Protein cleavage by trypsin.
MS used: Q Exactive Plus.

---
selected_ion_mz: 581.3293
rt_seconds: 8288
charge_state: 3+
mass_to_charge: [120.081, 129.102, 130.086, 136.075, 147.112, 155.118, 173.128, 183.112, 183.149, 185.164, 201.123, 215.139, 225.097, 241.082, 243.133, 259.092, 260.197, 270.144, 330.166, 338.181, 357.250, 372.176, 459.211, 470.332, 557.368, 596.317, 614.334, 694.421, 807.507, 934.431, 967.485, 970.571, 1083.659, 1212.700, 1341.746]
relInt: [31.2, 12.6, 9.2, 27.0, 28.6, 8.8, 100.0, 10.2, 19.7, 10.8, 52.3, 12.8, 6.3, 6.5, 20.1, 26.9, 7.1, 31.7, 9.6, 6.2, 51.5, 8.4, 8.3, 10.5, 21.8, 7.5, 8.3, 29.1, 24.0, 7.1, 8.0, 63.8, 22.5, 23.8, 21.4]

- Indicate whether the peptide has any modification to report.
  No modifications to list.

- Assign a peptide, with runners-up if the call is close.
  ISSIEEIYLHSLPIK (very high, 99%)

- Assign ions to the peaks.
  129.10 (y1-H2O+) | 130.09 (y1-NH3+) | 136.08 (Y immonium) | 147.11 (y1+) | 173.13 (a2+) | 183.11 (b2-H2O+) | 201.12 (b2+) | 215.14 (internal IE-CO) | 225.10 (internal HS) | 241.08 (internal EE-H2O) | 243.13 (internal IE) | 259.09 (internal EE) | 260.20 (y2+) | 270.14 (b3-H2O+) | 330.17 (internal SIE) | 338.18 (internal LHS) | 357.25 (y3+) | 372.18 (internal IEE) | 459.21 (internal SIEE) | 470.33 (y4+) | 557.37 (y5+) | 694.42 (y6+) | 807.51 (y7+) | 970.57 (y8+) | 1083.66 (y9+) | 1212.70 (y10+) | 1341.75 (y11+)

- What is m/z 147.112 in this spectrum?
  The peak at m/z 147.112 belongs to y1+, i.e. the last residue (K), charge 1+.